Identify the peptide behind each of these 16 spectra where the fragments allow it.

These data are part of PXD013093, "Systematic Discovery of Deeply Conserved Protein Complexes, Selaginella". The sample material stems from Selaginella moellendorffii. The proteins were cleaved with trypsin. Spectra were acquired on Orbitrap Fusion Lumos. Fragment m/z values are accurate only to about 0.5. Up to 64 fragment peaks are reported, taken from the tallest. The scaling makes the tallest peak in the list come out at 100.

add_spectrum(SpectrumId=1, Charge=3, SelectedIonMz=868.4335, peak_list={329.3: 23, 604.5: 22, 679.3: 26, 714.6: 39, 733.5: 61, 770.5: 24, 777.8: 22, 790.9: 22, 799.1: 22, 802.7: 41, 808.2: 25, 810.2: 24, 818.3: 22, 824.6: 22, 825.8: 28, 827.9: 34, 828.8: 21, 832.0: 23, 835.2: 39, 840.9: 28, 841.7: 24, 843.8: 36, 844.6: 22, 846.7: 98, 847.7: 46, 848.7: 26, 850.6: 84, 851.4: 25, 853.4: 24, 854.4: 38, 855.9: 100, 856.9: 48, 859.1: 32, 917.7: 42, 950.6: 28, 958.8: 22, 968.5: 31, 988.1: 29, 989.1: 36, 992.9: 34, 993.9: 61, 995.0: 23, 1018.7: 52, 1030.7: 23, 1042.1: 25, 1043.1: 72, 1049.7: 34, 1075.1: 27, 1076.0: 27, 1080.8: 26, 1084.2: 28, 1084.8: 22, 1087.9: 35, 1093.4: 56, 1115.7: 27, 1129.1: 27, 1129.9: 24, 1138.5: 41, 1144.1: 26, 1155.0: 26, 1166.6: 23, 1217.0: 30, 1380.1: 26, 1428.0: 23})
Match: FTAVSYADLFQLASATAIEM[+15.9949]AGGPR, high
Mods: oxidation on M20; Bond coverage: 11 of 24
Annotation:
mz,ion
846.7,y8
733.5,y7
1093.4,y21^2
1018.7,y10
847.7,y8 isotope
917.7,y9
1138.5,b22^2
714.6,b13^2
835.2,b16-H2O^2
1049.7,y20^2
950.6,b9-H2O
1115.7,b10
679.3,b12^2
1428.0,b13
329.3,y3
604.5,y6

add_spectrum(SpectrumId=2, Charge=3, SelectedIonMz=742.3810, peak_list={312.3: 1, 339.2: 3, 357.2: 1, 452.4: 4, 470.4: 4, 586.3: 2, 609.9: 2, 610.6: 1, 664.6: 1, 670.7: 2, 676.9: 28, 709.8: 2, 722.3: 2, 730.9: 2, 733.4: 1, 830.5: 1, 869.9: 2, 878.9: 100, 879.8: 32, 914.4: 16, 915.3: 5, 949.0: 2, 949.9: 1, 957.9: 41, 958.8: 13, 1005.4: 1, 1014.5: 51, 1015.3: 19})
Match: VVISAPSEDAPMFVVGVNHEK, high
Mods: none; Bond coverage: 4 of 20
Annotation:
mz,ion
878.9,y16^2
1014.5,y19^2
957.9,y18^2
914.4,y17^2
470.4,b5
452.4,b5-H2O
609.9,y17^3
586.3,y16^3

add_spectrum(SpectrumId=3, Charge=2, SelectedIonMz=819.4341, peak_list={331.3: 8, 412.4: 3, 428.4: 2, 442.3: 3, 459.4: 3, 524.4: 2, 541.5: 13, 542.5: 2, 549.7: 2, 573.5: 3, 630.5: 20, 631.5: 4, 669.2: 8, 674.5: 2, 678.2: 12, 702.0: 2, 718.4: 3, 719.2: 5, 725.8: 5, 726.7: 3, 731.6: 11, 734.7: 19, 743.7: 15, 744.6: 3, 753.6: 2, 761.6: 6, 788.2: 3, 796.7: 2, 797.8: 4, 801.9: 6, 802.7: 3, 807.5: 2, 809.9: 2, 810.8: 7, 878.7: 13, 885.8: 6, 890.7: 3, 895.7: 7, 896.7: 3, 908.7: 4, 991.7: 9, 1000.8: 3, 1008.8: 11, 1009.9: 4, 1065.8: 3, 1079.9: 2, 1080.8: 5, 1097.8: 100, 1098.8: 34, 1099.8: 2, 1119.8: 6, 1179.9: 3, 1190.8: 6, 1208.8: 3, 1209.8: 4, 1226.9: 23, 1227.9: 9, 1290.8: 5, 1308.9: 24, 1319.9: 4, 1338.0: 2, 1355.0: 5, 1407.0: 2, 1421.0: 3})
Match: VAIQEPDAALGNGGLGR, very high
Mods: none; Bond coverage: 11 of 16; Protein: Alpha-1,4 glucan phosphorylase (PHS1, D8SZZ5); Location: 112-128; Protein's organism: Selaginella moellendorffii
Annotation:
mz,ion
1097.8,y12
1098.8,y12 isotope
1226.9,y13
630.5,y7
734.7,y15^2
743.7,y8
878.7,b9-NH3
541.5,b5
678.2,y14^2
1008.8,b10
991.7,b10-NH3
1227.9,y13 isotope
669.2,y14-H2O^2
895.7,b9
810.8,p-H2O^2
885.8,y10
1355.0,y14
1080.8,y12-NH3
1209.8,y13-NH3
1009.9,b10 isotope
797.8,y9-NH3
631.5,y7 isotope
744.6,y8 isotope
1179.9,b12
459.4,y5
412.4,b4
1000.8,y11
573.5,y6
1065.8,b11
896.7,b9 isotope
1407.0,b15
807.5,b8-NH3
549.7,y12^2
542.5,b5 isotope
753.6,b7
1079.9,y12-H2O

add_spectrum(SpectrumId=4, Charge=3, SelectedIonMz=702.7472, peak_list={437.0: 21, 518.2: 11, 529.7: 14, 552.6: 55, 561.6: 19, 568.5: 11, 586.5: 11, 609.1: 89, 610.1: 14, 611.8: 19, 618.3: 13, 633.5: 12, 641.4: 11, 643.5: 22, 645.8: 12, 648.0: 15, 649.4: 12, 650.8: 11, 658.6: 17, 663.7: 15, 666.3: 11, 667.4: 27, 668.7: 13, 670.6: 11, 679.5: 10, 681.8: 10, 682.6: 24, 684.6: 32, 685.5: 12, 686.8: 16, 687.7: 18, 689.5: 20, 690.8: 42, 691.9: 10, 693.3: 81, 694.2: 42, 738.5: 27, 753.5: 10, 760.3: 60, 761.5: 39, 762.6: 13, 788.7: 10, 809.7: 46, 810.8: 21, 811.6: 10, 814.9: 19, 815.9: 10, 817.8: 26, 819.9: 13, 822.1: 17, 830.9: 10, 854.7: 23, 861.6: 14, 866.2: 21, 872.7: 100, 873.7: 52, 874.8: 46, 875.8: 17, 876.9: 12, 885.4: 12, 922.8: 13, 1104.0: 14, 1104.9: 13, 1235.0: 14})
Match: GVLKPIAIELSLPAATATGQR, high
Mods: none; Bond coverage: 5 of 20
Annotation:
mz,ion
872.7,y9
609.1,b12-H2O^2
552.6,b11-H2O^2
873.7,y9 isotope
561.6,b11^2
633.5,y6
518.2,b10^2
679.5,b7

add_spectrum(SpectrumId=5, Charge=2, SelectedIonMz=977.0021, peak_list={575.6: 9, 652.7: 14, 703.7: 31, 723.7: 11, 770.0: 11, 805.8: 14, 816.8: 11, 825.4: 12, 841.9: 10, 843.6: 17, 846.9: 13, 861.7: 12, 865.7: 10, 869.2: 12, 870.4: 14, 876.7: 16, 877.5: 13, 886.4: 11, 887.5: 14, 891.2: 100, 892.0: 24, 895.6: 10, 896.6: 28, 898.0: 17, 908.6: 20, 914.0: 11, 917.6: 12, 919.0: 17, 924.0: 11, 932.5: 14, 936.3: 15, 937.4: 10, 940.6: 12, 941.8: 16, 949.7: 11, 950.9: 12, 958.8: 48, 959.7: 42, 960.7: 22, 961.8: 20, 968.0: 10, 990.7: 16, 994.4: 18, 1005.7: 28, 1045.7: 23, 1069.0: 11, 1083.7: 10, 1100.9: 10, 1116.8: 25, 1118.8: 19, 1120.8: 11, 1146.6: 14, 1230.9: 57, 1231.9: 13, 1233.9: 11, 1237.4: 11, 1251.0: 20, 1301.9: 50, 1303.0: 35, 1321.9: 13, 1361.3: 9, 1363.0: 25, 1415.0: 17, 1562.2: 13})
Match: EYVFIANADNLGATVDLK, very high
Mods: none; Bond coverage: 9 of 17
Annotation:
mz,ion
1230.9,y12
1301.9,y13
1303.0,y13 isotope
703.7,y7
1005.7,b9-H2O
1116.8,y11
1045.7,y10
908.6,b8
1251.0,b11
1415.0,y14
652.7,b5
1562.2,y15
1231.9,y12 isotope
816.8,y8
1233.9,b11-NH3
723.7,b6
575.6,y5

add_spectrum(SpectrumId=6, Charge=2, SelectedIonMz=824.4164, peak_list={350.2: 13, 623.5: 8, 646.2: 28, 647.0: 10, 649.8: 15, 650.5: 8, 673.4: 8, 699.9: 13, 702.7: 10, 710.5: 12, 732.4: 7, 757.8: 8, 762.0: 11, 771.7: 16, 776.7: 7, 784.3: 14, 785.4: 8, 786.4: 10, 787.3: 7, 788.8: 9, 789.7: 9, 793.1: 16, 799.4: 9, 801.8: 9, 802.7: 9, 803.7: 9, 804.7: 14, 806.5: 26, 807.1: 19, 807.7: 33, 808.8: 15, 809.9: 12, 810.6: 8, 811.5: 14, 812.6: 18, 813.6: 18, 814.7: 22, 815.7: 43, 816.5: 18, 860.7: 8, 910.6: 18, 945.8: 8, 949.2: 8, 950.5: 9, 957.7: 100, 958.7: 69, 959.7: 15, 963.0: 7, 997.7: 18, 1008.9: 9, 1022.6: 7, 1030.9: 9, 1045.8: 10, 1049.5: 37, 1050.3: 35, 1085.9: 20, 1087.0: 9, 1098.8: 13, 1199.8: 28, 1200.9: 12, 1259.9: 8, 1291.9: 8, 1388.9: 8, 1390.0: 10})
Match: SFDVNKPGAEVDEIK, very high
Mods: none; Bond coverage: 9 of 14
Annotation:
mz,ion
957.7,y9
958.7,y9 isotope
815.7,p-H2O^2
1199.8,y11
1085.9,y10
350.2,b3
1200.9,y11 isotope
1045.8,b10
1087.0,y10 isotope
860.7,y8
673.4,b6-H2O
1259.9,b12
1388.9,b13
732.4,y6

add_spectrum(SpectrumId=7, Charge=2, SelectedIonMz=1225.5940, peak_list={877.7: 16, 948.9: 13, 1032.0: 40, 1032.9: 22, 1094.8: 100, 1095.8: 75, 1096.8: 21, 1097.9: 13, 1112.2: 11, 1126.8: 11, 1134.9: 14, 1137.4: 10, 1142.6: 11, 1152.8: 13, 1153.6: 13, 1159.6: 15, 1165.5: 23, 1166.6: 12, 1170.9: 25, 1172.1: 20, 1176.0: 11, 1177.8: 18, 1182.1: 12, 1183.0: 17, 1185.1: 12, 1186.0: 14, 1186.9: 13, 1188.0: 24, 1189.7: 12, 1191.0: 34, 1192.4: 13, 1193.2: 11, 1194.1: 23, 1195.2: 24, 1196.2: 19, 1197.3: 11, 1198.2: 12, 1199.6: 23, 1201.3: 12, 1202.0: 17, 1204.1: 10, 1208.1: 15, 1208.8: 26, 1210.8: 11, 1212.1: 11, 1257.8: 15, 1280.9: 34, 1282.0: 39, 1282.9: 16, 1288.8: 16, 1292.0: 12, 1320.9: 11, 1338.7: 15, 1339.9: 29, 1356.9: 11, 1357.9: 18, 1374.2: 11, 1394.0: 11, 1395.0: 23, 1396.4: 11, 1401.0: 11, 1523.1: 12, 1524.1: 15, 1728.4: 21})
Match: TGYTGEDGFEISVPSEHALELAK, high
Mods: none; Bond coverage: 5 of 22; Protein: Aminomethyltransferase (SELMODRAFT_272095, D8T2P9); Location: 227-249; Protein's organism: Selaginella moellendorffii
Annotation:
mz,ion
1094.8,y10
1095.8,y10 isotope
1280.9,y12
1170.9,b11
1194.1,y11
1257.8,b12
1338.7,b13-H2O
1152.8,b11-H2O or b22^2
1523.1,y14
1394.0,y13
1356.9,b13

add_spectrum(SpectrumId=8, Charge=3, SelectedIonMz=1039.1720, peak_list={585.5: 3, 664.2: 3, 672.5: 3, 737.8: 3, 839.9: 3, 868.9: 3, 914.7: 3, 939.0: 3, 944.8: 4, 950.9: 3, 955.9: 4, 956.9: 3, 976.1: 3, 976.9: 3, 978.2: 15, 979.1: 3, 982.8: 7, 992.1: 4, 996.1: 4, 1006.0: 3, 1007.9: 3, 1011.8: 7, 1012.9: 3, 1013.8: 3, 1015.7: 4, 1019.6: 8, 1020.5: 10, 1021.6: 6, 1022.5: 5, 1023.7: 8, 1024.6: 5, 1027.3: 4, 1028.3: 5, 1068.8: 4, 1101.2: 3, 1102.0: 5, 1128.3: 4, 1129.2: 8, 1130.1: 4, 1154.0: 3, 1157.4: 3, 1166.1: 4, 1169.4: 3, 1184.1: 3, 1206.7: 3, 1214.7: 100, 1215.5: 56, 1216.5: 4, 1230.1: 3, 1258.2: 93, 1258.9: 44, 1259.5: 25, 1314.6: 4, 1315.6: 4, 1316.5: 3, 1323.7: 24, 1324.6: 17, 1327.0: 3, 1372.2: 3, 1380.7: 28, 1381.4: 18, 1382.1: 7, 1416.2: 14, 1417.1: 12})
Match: ATIANMSPEYGATMGFFPVDHVSLQYLR, high
Mods: none; Bond coverage: 3 of 27
Annotation:
mz,ion
1019.6,y18^2
1101.2,y19^2
1206.7,b12

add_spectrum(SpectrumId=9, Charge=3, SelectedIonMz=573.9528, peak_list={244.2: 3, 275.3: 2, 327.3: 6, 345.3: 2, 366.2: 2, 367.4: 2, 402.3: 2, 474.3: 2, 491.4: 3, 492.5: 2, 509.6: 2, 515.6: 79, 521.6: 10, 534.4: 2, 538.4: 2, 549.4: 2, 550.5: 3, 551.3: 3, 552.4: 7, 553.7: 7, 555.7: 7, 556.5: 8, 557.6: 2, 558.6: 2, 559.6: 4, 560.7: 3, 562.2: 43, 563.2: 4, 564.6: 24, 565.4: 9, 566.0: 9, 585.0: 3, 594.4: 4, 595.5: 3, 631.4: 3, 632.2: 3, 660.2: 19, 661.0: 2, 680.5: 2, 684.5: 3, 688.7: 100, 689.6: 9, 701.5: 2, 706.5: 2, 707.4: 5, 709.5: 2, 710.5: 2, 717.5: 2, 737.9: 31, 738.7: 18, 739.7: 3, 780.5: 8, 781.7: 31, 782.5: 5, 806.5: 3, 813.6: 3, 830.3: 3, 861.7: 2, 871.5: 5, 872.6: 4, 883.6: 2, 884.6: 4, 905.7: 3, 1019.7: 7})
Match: ASSVGGGSPWYGPDRVK, high
Mods: none; Bond coverage: 3 of 16
Annotation:
mz,ion
688.7,y13^2
737.9,y14^2 or b15^2
781.7,y15^2
660.2,y12^2 or b14^2
521.6,y15^3
631.4,y11^2

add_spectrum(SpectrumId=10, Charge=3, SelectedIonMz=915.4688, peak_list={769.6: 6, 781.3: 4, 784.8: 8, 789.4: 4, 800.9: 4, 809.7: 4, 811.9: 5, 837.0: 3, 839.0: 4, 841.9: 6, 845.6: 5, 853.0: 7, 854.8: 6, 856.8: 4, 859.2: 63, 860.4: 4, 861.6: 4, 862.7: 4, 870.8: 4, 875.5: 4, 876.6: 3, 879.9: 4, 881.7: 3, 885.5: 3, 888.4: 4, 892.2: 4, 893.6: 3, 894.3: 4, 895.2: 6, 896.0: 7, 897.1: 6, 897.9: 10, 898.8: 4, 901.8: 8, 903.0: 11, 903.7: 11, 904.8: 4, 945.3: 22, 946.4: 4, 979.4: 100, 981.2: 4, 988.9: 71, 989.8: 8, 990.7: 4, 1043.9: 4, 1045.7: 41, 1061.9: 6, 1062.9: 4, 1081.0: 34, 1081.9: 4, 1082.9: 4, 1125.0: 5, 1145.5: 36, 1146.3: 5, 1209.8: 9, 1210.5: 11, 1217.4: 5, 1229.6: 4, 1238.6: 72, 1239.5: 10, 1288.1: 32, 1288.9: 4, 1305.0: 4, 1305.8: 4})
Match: AVVGEEALSSEDLLYLEFLDKFEK, high
Mods: none; Bond coverage: 7 of 23; Protein: Vacuolar proton pump subunit B (SELMODRAFT_182820, D8SUK7); Location: 407-430; Protein's organism: Selaginella moellendorffii
Annotation:
mz,ion
988.9,y16^2
859.2,y22^3
1145.5,y19^2
1081.0,y18^2
1288.1,y22^2
945.3,y15^2
1209.8,y20^2
901.8,y14^2

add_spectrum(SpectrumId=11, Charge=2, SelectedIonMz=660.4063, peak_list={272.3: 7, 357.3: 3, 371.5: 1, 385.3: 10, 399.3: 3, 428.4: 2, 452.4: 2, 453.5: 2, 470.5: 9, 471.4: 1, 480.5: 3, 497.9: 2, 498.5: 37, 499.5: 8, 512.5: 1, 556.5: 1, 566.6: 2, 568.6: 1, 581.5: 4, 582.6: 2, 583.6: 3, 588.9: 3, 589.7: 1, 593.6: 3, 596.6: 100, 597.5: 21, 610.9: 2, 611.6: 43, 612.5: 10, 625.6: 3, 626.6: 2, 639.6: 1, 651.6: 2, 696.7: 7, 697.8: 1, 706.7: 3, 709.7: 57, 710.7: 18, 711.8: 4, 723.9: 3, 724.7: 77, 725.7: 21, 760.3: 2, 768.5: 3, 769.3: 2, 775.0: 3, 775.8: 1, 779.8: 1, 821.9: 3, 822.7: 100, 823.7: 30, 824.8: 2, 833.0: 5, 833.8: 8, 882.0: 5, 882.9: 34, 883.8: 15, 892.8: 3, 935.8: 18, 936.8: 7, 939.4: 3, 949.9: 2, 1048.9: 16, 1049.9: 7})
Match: GVDLIIIPAGVPR, very high
Mods: none; Bond coverage: 8 of 12
Annotation:
mz,ion
596.6,y6
822.7,y8
724.7,b7
709.7,y7
611.6,b6
498.5,b5
823.7,y8 isotope
725.7,b7 isotope
597.5,y6 isotope
935.8,y9
710.7,y7 isotope
1048.9,y10
612.5,b6 isotope
385.3,b4
470.5,a5
499.5,y5
1049.9,y10 isotope
936.8,y9 isotope
696.7,a7
357.3,a4
583.6,a6
593.6,b6-H2O
480.5,b5-H2O
706.7,b7-H2O
892.8,b9
428.4,y4
949.9,b10

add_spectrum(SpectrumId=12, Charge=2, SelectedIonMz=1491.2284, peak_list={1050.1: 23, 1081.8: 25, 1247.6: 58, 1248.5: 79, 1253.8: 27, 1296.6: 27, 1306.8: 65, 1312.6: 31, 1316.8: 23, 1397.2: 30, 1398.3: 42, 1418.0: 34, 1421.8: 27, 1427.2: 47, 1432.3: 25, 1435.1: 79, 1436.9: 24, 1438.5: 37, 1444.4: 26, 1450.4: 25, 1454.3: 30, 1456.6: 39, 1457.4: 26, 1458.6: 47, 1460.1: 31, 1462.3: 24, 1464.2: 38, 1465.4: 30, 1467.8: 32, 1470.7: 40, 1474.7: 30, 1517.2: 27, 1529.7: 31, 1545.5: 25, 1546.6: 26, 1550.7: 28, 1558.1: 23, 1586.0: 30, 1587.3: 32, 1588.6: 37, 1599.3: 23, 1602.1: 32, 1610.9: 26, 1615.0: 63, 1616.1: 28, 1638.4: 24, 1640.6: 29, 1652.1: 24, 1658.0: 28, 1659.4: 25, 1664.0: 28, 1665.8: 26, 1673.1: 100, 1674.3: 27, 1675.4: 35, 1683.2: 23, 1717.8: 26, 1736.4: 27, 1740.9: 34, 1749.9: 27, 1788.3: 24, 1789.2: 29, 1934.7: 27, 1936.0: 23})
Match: DGYEYLINLIDSPGHVDFSSEVTAALR, low
Annotation:
mz,ion
1586.0,y15
1550.7,b14

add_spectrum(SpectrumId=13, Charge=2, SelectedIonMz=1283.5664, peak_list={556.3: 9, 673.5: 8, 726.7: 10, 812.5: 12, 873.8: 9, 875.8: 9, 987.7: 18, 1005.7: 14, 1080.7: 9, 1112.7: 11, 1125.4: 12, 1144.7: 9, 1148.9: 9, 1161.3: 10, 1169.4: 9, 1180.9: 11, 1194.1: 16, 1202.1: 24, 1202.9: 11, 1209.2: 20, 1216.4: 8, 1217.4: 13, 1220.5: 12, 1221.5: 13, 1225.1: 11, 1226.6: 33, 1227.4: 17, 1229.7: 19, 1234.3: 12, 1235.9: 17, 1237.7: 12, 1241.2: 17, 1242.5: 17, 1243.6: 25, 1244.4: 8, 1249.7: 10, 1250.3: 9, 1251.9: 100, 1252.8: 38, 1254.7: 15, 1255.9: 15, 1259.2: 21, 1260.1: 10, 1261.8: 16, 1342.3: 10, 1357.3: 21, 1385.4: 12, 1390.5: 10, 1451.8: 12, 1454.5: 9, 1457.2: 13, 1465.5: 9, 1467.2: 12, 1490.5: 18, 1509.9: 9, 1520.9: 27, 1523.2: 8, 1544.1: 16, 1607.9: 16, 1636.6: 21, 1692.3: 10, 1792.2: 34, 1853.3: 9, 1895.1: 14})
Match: DNLTLWTSDM[+15.9949]QEEGAGEGKDEKP, high
Mods: oxidation on M10; Bond coverage: 6 of 22; Protein: 14-3-3 domain-containing protein (SELMODRAFT_184464, D8R448); Location: 229-251; Protein's organism: Selaginella moellendorffii
Annotation:
mz,ion
1520.9,y14
987.7,y10
1005.7,y18^2
1112.7,y20^2
1169.4,y21^2
673.5,y6

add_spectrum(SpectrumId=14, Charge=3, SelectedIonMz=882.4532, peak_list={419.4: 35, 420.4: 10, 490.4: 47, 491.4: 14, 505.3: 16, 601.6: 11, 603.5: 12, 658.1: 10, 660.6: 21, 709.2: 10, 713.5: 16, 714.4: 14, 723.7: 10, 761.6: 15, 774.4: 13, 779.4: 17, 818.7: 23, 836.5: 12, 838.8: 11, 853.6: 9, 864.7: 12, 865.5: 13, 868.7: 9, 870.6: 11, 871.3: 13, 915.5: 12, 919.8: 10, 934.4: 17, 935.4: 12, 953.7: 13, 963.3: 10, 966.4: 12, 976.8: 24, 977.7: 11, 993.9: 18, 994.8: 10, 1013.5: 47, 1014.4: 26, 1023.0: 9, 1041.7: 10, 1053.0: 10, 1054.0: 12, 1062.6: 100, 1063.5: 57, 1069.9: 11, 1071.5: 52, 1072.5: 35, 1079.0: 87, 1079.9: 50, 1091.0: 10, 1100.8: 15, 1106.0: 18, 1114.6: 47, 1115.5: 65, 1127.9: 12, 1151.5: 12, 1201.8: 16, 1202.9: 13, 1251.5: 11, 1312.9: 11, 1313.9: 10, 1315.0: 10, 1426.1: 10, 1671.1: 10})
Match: EMLMPVDPNATIIMLGTGTGIAPFR, very high
Mods: none; Bond coverage: 13 of 24
Annotation:
mz,ion
1079.0,b21^2
1071.5,y21^2
1114.6,b22^2
490.4,y4
1013.5,b20-H2O^2
419.4,y3
976.8,y10
818.7,y8
660.6,y6
993.9,b19^2
934.4,b18-H2O^2
779.4,b14^2
505.3,b4
713.5,b13^2
761.6,y7
491.4,y4 isotope
1127.9,y22-H2O^2
603.5,y5
1312.9,b12
1069.9,b21-H2O^2
977.7,y10 isotope
420.4,y3 isotope
1426.1,b13
919.8,y9
1313.9,b12 isotope
1023.0,y20^2

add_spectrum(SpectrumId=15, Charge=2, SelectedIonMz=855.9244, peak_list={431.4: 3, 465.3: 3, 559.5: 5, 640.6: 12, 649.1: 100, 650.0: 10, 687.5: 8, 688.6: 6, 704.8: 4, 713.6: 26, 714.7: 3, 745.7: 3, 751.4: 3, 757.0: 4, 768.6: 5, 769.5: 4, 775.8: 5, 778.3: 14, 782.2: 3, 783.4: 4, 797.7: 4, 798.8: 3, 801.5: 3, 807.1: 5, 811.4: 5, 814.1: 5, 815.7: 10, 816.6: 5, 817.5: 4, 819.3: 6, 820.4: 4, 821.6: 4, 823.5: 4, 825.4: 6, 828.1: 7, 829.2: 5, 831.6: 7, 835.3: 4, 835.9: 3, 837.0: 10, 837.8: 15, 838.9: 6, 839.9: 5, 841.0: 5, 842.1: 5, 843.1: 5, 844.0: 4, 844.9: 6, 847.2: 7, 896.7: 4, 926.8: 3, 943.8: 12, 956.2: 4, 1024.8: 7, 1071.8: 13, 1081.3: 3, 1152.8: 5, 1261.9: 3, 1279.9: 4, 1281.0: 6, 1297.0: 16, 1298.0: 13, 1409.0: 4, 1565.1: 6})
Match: GVEEPQQQQQQQGVK, very high
Mods: none; Bond coverage: 10 of 14; Protein: BAHD family acyltransferase, clade V (BAHDe1-1, D8SDL1); Location: 2-16; Protein's organism: Selaginella moellendorffii
Annotation:
mz,ion
649.1,y11^2
713.6,y12^2
1297.0,y11
778.3,y13^2
1071.8,y9
1298.0,y11 isotope
640.6,b6
943.8,y8
815.7,y7
687.5,y6
847.2,p-H2O^2
1024.8,b9
1565.1,b14
1281.0,b11
1152.8,b10
768.6,b7
816.6,y7 isotope
559.5,y5
797.7,y7-H2O
896.7,b8
1279.9,y11-NH3
798.8,y7-H2O isotope
926.8,y8-NH3

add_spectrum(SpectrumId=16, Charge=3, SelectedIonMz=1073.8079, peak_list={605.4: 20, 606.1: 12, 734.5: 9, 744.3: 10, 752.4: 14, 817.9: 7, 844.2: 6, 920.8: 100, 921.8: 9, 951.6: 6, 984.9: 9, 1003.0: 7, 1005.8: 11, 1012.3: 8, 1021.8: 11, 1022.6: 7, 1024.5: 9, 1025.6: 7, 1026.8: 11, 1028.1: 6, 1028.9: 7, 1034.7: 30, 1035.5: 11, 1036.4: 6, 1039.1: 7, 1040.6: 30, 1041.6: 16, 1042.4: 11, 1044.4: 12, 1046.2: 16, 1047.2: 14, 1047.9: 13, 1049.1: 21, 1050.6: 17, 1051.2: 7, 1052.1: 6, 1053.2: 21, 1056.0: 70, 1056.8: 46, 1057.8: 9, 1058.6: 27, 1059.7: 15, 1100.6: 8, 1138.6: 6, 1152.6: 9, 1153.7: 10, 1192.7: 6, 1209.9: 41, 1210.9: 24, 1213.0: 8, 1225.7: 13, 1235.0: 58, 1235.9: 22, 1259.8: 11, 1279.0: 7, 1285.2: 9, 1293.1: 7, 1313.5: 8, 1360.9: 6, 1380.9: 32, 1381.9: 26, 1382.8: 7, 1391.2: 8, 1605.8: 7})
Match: M[+15.9949]YQGAGGAPGDMPMPGAGAGGYPGAGGGGAGAGAGAGPK, high
Mods: oxidation on M1; Bond coverage: 10 of 38; Protein: Uncharacterized protein (SELMODRAFT_187834, D8RBE2); Location: 614-652; Protein's organism: Selaginella moellendorffii
Annotation:
mz,ion
920.8,y25^2
1056.0,y15
1235.0,y31^2
1056.8,y15 isotope
1209.9,y17
1380.9,b14
1034.7,y27^2
1381.9,b14 isotope
1210.9,y17 isotope
752.4,b8
1021.8,b11
744.3,y20^2
1152.6,b12
734.5,b8-H2O
984.9,y14
1605.8,b17
1360.9,b33^2
1192.7,y17-NH3